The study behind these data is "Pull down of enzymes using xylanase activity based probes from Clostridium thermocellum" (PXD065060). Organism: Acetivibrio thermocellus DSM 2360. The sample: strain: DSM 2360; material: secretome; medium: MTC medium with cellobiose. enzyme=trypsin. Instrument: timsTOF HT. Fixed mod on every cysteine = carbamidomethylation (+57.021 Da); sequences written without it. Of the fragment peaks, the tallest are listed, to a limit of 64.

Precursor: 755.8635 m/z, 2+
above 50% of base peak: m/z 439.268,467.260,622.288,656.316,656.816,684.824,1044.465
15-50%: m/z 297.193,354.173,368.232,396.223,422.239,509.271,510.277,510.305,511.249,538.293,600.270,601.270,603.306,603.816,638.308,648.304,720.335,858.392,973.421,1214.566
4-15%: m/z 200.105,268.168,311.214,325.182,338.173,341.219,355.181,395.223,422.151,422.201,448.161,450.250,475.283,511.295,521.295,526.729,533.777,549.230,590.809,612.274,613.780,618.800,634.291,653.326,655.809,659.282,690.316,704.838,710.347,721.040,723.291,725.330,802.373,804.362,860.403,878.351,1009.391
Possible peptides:
* AAGPGIADGYENFTK, 99%
Mods: none | Molecular formula: C67H99N17O23 | Precursor mass error: +1.6 ppm | Matched intensity: 51% | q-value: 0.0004 | Protein: Endo-1,4-beta-xylanase Z (xynZ, P10478) | Protein's organism: Acetivibrio thermocellus | Specificity: one end was not made by the enzyme | Order not shown by the fragments: F13-K15
Labelled peaks: y9 (1044.465); y13 2+ (684.824); y12 2+ 13C (656.816); b6 (467.260); a6 (439.268); y12 2+ (656.316); y7 (858.392); y8 (973.421); a7 (510.305); y14 2+ (720.335); b5 (354.173); y4 (509.271); b7 (538.293); y5 (638.308); internal-PGIADG (511.249); y11 (1214.566); y3 (395.223); b9 (710.347); b8 (653.326); b3 (200.105)